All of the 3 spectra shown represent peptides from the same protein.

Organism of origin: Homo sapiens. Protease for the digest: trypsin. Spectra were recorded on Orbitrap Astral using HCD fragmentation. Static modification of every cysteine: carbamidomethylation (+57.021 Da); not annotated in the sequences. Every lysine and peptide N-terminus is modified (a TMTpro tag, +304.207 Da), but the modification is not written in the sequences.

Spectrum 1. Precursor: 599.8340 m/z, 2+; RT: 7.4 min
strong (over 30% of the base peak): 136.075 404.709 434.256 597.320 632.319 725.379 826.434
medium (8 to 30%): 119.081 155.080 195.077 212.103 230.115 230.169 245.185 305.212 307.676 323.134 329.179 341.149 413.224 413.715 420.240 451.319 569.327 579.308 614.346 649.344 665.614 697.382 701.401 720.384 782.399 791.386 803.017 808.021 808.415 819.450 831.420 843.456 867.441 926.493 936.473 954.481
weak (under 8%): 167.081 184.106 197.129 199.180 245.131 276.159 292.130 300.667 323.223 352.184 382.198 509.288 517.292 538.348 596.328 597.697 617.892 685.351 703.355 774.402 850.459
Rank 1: EYQTQLI (0.90)
Labelled peaks: 597.320 (b2+), 434.256 (b1+), 725.379 (b3+), 136.075 (Imm-Y), 826.434 (b4+), 212.103 (int QT-H2O), 245.185 (y2+), 230.115 (int QT), 954.481 (b5+), 808.415 (b4-H2O+), 936.473 (b5-H2O+), 305.212 (cleaved tag), 926.493 (a5+), 569.327 (a2+), 579.308 (b2-H2O+), 697.382 (a3+), 292.130 (int YQ)

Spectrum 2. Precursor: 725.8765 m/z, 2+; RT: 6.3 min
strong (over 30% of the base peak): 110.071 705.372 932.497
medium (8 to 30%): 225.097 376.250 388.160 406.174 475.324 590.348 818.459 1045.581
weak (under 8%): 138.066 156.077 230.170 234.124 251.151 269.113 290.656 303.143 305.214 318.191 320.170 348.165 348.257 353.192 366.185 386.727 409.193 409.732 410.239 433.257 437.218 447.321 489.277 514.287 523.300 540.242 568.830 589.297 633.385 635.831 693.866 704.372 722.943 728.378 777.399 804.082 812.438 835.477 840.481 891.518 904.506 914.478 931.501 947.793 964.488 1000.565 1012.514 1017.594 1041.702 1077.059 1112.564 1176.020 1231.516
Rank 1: AVDDLNLHSY (0.99)
Labelled peaks: 110.071 (Imm-H), 932.497 (b6+), 705.372 (b4+), 818.459 (b5+), 225.097 (int HS), 1045.581 (b7+), 406.174 (y3+), 376.250 (b1+), 590.348 (b3+), 388.160 (y3-H2O+), 475.324 (b2+), 1017.594 (a7+), 305.214 (cleaved tag), 251.151 (int LH), 904.506 (a6+), 348.257 (a1+), 269.113 (y2+), 728.378 (y6-H2O+), 447.321 (a2+)

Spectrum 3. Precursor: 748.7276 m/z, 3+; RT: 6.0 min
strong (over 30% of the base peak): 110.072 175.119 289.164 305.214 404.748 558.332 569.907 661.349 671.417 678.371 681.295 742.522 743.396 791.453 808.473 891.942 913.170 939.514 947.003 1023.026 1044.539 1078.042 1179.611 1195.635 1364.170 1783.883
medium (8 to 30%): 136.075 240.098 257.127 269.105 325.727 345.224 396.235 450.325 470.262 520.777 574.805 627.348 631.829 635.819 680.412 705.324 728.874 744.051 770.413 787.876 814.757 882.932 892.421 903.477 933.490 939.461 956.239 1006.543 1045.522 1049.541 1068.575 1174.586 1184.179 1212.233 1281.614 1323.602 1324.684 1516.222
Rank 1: R[Deamidated]SELEEQQMHLNVGLR (0.90)
Labelled peaks: 939.514 (y8+), 110.072 (Imm-H), 678.371 (b3+), 671.417 (y6+), 175.119 (y1+), 808.473 (y7+), 661.349 (b3-NH3+), 558.332 (y5+), 791.453 (b4+), 305.214 (cleaved tag), 404.748 (y7++), 891.942 (y15++), 1195.635 (y10+), 269.105 (int MH), 1324.684 (y11+), 1049.541 (b6+), 892.421 (b12-NH3++), 345.224 (y3+), 396.235 (b4++), 903.477 (b5-NH3+), 882.932 (y15-H2O++), 470.262 (y8++)

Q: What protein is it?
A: Cytoplasmic dynein 1 heavy chain 1 (DYNC1H1, Q14204).